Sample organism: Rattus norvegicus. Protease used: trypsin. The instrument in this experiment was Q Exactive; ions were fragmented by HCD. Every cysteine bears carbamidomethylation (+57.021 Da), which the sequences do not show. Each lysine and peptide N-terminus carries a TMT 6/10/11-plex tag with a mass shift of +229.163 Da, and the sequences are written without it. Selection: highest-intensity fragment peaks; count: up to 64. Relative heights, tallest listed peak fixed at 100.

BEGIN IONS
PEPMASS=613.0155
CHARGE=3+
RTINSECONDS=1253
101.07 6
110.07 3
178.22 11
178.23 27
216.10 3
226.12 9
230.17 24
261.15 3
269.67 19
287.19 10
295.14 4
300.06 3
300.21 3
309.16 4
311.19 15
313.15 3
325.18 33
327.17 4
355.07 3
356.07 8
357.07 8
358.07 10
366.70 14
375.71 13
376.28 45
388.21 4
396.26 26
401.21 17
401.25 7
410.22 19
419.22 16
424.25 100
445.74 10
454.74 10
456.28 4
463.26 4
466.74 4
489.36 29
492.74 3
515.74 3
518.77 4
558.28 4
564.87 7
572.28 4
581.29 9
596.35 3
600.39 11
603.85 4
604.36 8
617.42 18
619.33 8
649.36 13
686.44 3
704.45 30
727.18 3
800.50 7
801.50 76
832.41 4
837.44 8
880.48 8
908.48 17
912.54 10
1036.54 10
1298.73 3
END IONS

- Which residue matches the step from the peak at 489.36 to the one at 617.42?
  The gap amounts to 128.06; the matching residue is glutamine (Q) at residue mass 128.06.

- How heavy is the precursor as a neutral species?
  1836.025 Da; that is (m/z − 1.00728) times 3.

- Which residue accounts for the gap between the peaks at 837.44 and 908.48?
  The residue mass of alanine (A) is 71.04, which matches the gap of 71.04.

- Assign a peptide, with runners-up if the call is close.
  GHPQTSAQPSQLK 99%

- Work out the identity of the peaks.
  424.25 b2; 801.50 y5; 376.28 y1; 325.18 b4++; 704.45 y4; 489.36 y2; 396.26 a2; 230.17 cleaved tag; 410.22 b6-H2O++; 617.42 y3; 908.48 b7; 419.22 b6++; 366.70 b5-H2O++; 649.36 b4; 375.71 b5++; 600.39 y3-NH3; 445.74 b7-H2O++; 912.54 y6-NH3; 287.19 b1; 1036.54 b8; 454.74 b7++; 226.12 internal-PQ; 837.44 b6; 880.48 a7; 401.25 y5++; 101.07 Imm-Q; 327.17 internal-PQT; 295.14 internal-QPS-H2O; 456.28 y6-H2O++; 309.16 internal-PQT-H2O; 518.77 b8++; 261.15 b3++; 686.44 y4-H2O; 313.15 internal-QPS; 216.10 internal-SQ; 110.07 Imm-H; 1298.73 y10-H2O

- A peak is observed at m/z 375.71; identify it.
  The ion observed at m/z 375.71 is b5++. It represents the first 5 residues (GHPQT), charge 2+.

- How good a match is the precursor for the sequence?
  The calculated m/z is 613.0159, so the error is -0.7 ppm.

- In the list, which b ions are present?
  b1, b2, b3, b4, b5, b6, b7 and b8.

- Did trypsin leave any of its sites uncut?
  No, none.